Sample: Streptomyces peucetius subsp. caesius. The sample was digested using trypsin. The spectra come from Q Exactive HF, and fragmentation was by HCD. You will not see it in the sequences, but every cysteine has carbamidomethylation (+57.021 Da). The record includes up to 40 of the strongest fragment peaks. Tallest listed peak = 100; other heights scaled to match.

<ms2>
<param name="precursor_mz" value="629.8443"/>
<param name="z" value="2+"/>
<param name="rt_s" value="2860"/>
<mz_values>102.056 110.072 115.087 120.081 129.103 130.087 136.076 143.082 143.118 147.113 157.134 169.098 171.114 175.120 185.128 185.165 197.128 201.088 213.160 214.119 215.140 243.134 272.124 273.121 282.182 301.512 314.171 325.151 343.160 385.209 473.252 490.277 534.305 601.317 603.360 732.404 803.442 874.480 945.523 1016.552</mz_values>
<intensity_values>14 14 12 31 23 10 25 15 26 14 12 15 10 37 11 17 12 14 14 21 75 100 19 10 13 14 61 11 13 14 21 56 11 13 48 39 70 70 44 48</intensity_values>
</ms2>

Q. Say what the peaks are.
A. 102.06 [Imm-E]; 115.09 [int AA-CO]; 120.08 [Imm-F]; 143.08 [int AA]; 169.10 [int PA]; 175.12 [y(1)]; 201.09 [int EA]; 214.12 [int AAA]; 215.14 [a(2)]; 243.13 [b(2)]; 272.12 [int EAA]; 282.18 [int LPA]; 314.17 [b(3)]; 343.16 [int EAAA]; 385.21 [b(4)]; 490.28 [y(4)]; 603.36 [y(5)]; 732.40 [y(6)]; 803.44 [y(7)]; 874.48 [y(8)]; 945.52 [y(9)]; 1016.55 [y(10)]

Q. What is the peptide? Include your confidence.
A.
1) LEAAAAELPAFR, confident, 99%

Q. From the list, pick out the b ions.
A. b2, b3 and b4.